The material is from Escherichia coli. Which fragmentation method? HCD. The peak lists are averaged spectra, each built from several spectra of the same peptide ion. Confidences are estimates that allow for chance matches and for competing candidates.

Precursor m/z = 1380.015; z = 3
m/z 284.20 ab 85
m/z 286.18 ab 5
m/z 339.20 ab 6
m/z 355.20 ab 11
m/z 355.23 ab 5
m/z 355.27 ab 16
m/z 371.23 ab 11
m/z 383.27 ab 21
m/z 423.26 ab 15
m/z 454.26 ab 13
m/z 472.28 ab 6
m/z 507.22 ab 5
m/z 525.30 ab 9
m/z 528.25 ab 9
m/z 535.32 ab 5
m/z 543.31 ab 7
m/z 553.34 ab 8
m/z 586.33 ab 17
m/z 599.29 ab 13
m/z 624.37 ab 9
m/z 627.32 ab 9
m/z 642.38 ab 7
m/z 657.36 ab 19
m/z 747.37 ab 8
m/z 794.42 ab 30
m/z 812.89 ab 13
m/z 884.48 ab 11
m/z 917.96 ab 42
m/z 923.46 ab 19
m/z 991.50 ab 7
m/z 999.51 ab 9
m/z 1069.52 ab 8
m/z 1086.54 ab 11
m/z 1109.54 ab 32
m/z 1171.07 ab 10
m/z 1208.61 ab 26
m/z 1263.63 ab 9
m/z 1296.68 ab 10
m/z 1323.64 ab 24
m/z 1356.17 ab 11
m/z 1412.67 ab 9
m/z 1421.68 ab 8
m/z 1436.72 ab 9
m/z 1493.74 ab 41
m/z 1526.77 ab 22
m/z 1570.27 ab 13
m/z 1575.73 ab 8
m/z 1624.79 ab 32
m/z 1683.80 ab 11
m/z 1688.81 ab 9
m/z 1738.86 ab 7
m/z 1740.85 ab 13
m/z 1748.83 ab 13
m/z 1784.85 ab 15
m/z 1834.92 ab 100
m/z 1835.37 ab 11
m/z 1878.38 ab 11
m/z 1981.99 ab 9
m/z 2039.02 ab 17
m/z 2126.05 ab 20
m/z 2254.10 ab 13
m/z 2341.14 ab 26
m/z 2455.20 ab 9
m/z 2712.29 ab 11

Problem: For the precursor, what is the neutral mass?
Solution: Take the m/z, subtract 1.00728, multiply what remains by 3, and you get 4137.023 Da.

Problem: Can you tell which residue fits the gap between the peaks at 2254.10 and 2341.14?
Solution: The gap is 87.04, which matches serine (S), residue mass 87.03.

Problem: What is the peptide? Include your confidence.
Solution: LAVVSTANQDSPLMGEAISGASGFPIMGLDVWEHAYYLK (prob. 0.99)

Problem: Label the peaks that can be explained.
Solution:
* 1834.92 = y15
* 284.20 = b3
* 917.96 = y15++
* 1493.74 = y12
* 1109.54 = y8
* 1624.79 = y13
* 794.42 = y6
* 2341.14 = y21
* 1208.61 = y9
* 1323.64 = y10
* 383.27 = b4
* 2126.05 = y18
* 923.46 = y7
* 657.36 = y5
* 586.33 = y4
* 2039.02 = y17
* 355.27 = a4
* 423.26 = y3
* 2254.10 = y20
* 1570.27 = y29++
* 812.89 = y13++
* 1748.83 = y32++
* 599.29 = int(PLMGEA)
* 1878.38 = y35++
* 1086.54 = b11
* 884.48 = b9
* 1356.17 = y25++
* 1171.07 = y21++
* 1296.68 = b13
* 1412.67 = y26-H2O++
* 1436.72 = y11
* 1981.99 = y16
* 627.32 = int(PIMGLD)
* 999.51 = b10
* 624.37 = b7-H2O
* 528.25 = int(PLMGE)
* 1421.68 = y26++
* 1069.52 = b11-NH3
* 553.34 = b6-H2O
* 747.37 = y12++
* 991.50 = y16++
* 642.38 = b7
* 286.18 = int(VVS)

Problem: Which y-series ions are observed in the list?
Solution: y3, y4, y5, y6, y7, y8, y9, y10, y11, y12, y13, y15, y16, y17, y18, y20, y21, y25, y26, y29, y32 and y35.

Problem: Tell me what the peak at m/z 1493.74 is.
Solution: The ion y12 gives the peak at m/z 1493.74; it corresponds to the last 12 residues (GLDVWEHAYYLK), charge 1+.

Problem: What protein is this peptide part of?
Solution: Superoxide dismutase [Mn] (sodA, P00448), residues 139 to 177.